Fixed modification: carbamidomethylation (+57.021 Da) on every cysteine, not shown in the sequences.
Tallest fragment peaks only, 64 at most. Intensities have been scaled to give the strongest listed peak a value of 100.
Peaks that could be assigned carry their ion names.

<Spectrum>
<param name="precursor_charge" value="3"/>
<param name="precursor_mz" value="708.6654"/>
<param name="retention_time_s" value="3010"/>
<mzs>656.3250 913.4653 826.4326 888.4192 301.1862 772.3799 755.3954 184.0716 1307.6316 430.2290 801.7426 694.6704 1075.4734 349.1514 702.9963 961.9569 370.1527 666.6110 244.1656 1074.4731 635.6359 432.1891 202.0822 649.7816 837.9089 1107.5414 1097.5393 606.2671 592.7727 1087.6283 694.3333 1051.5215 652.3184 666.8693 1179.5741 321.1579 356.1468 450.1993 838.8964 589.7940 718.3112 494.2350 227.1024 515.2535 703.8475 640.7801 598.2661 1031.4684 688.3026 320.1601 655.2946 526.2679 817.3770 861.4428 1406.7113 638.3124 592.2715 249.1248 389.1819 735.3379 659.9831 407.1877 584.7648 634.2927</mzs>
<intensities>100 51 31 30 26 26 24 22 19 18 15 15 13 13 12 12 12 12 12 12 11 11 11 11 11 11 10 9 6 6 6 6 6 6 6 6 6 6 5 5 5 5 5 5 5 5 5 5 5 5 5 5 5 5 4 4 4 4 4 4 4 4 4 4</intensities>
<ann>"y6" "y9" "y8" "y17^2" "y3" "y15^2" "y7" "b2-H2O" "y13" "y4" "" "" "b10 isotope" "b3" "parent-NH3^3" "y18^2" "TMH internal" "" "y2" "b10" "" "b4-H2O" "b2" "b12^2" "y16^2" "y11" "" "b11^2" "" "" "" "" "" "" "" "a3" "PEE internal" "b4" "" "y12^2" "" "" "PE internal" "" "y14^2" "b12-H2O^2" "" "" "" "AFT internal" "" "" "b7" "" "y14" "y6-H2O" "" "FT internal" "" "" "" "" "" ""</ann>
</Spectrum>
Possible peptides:
  (carb)-SAFTMHVEAGHSAVPEEGPK (confidence 99%)
Precursor error: +0.1 ppm
Intensity explained: 75%
Bonds covered: 16 of 19
Protein match: Zinc finger protein 462 (ZNF462, Q96JM2)
Precursor neutral mass: 2122.974 Da
Residues whose order the peaks leave open: S1-A2, P15-E16, P19-K20

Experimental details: The material is from Homo sapiens. Conditions of this sample: strain: U2OS; treatment: hydroxyurea; time: 2 h; extract: His10-SUMO-2 conjugate purification (denaturing). The protein sample was treated with trypsin for digestion. The spectra were recorded with HCD fragmentation.